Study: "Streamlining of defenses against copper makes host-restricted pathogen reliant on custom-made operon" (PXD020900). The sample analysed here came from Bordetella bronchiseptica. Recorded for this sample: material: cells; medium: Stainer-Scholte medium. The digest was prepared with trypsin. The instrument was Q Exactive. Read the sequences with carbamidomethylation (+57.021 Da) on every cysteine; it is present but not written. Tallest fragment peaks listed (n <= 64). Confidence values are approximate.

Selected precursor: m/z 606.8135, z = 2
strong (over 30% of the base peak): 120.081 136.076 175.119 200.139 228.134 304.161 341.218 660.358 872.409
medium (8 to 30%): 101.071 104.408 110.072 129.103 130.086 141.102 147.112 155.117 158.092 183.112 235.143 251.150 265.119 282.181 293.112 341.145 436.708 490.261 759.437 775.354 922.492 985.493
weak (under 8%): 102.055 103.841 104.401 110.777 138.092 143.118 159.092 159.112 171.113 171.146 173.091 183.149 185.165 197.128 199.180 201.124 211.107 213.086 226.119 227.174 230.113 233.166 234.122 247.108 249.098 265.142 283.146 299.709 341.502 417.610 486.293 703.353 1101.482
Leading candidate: NLLPDQLDER (high)
Matched intensity: 47%
Residues the ladder does not order: N1-L2, D5-D8
Ion assignments: immonium Q at 101.071, immonium E at 102.055, y1-NH3 at 158.092, y1 at 175.119, int LL-CO at 199.180, a2 at 200.139, b2-NH3 at 211.107, int PD at 213.086, int LL at 227.174, b2 at 228.134, y2 at 304.161, int PDQ at 341.145, b3 at 341.218, y7(2+) at 436.708, y6 at 775.354, y7 at 872.409, y8 at 985.493